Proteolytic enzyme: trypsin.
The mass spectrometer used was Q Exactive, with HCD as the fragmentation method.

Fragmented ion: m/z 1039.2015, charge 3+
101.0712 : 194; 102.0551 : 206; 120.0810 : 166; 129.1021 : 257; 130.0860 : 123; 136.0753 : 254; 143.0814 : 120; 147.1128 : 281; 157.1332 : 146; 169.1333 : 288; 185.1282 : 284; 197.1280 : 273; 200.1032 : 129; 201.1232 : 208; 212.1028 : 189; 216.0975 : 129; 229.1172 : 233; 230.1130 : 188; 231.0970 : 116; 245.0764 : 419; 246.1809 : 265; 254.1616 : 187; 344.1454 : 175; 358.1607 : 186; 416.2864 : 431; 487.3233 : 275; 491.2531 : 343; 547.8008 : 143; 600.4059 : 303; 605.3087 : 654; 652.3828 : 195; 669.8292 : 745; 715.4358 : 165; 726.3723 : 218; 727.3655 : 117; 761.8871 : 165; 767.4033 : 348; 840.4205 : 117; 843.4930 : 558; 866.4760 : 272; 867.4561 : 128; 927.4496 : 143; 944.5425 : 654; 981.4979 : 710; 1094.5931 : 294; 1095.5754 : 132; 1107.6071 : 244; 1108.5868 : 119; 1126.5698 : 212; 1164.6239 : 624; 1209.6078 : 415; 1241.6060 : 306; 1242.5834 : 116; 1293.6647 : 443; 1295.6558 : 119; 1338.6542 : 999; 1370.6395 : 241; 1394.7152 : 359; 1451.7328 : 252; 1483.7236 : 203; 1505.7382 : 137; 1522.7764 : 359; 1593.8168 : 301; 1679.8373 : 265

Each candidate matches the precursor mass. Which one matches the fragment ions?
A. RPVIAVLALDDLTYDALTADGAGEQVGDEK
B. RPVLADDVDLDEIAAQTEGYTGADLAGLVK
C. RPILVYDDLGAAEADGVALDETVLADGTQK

Select B (RPVLADDVDLDEIAAQTEGYTGADLAGLVK).

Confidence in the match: 99%
Annotated peaks: Imm-Q at 101.0712 | Imm-E at 102.0551 | y(1)-H2O at 129.1021 | y(1)-NH3 at 130.0860 | Imm-Y at 136.0753 | int(AA) at 143.0814 | y(1) at 147.1128 | int(LA-CO) at 157.1332 | int(PV-CO) at 169.1333 | int(LA) at 185.1282 | int(PV) at 197.1280 | int(AQ) at 200.1032 | int(DL-CO) at 201.1232 | int(QT-H2O) at 212.1028 | int(DL) at 229.1172 | int(QT) at 230.1130 | int(TE) at 231.0970 | int(DE) at 245.0764 | y(2) at 246.1809 | b(2) at 254.1616 | int(DLD) at 344.1454 | int(LDE) at 358.1607 | y(4) at 416.2864 | y(5) at 487.3233 | b(9)++ at 491.2531 | b(10)++ at 547.8008 | y(6) at 600.4059 | b(11)++ at 605.3087 | b(6) at 652.3828 | b(12)++ at 669.8292 | y(7) at 715.4358 | b(13)++ at 726.3723 | b(14)++ at 761.8871 | b(7) at 767.4033 | y(9) at 843.4930 | b(8) at 866.4760 | y(10) at 944.5425 | b(9) at 981.4979 | b(10) at 1094.5931 | y(11) at 1107.6071 | y(12) at 1164.6239 | b(11) at 1209.6078 | y(13) at 1293.6647 | b(12) at 1338.6542 | b(27)-NH3++ at 1370.6395 | y(14) at 1394.7152 | b(13) at 1451.7328 | b(14)-NH3 at 1505.7382 | b(14) at 1522.7764 | b(15) at 1593.8168